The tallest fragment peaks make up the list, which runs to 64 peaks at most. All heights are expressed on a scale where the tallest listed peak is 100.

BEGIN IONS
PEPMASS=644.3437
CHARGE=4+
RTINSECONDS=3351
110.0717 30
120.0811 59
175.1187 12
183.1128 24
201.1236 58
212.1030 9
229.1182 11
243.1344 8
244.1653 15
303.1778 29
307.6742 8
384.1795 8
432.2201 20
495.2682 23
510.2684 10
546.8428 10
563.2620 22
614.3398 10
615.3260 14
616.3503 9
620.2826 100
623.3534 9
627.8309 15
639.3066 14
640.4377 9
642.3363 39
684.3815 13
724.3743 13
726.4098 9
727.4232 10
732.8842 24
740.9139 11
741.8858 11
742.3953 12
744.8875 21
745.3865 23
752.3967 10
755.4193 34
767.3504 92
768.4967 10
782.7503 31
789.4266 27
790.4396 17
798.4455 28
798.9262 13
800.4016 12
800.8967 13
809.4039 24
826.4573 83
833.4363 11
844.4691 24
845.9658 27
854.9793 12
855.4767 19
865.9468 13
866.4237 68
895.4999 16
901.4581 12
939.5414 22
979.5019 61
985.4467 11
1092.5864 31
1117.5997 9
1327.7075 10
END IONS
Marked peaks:
110.0717,H immonium
120.0811,F immonium
175.1187,y1
201.1236,a2
229.1182,b2
243.1344,internal LE
303.1778,y2
384.1795,y6^2+
432.2201,y3
495.2682,b5-18
563.2620,y4
615.3260,y10^2+
620.2826,y5
642.3363,b6-18
732.8842,b14-18^2+
741.8858,b14^2+
744.8875,y13^2+
745.3865,y13^2+ iso1
755.4193,b7-18
767.3504,y6
782.7503,y21^3+
789.4266,b15-18^2+
800.4016,y14-18^2+
800.8967,y14-17^2+
809.4039,y14^2+
826.4573,b8-18
844.4691,b8
845.9658,b16-18^2+
854.9793,b16^2+
855.4767,b16^2+ iso1
865.9468,y15^2+
866.4237,y7
895.4999,b17-18^2+
901.4581,y16^2+
939.5414,b9-18
979.5019,y8
1092.5864,y9
1327.7075,b13-18
Plausible peptides:
  EVAGRFLALEASTHLLVFGMEQR (confident)
Modifications: none
Formula: C115H184N32O33S
Calculated mass: 2573.3424 Da
Precursor error: +1.3 ppm
Explained intensity: 78%
Bonds covered: 15 of 22
Organism: Homo sapiens
Stretches of unproven order: E1-V2, A3-L7, A11-T13

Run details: Sample organism: Homo sapiens. The protein sample was treated with trypsin for digestion. Spectra were acquired by HCD fragmentation.